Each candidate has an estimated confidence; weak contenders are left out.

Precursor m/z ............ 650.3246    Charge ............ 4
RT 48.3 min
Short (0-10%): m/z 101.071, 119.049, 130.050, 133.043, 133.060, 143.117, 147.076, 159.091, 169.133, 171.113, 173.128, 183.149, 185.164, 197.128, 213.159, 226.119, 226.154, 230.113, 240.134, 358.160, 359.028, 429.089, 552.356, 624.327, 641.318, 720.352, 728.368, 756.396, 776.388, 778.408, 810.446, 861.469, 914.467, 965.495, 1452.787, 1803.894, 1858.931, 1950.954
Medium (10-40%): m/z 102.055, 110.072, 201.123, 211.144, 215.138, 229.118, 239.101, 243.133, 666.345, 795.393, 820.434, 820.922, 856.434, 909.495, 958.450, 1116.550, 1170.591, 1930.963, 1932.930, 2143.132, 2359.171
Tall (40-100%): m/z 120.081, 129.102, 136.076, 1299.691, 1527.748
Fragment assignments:
  102.055 immonium E
  133.043 immonium C(cam)
  136.076 immonium Y
  201.123 a2
  229.118 b2
  239.101 y2
  358.160 b3
  666.345 y6
  795.393 y7
  810.446 b7
  820.922 b14 2+
  909.495 b8
  958.450 y8
  1527.748 b13
  1803.894 b15
  1932.930 b16
Best hit: VEEPKNLVKTNC(+57.02)DLYEKLGEYG
Confidence: 0.90
Mods: carbamidomethylation on C12
Theoretical neutral mass: 2597.2683 Da
Bonds covered: 9 of 21
Species: Mus musculus

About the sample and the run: This sample is of Mus musculus origin. Experimental condition: extract: 80% acetonitrile supernatant, HLB solid phase extraction, reduced and alkylated peptides. Digestion protocol: none (no protease). What were the spectra measured on? Q Exactive.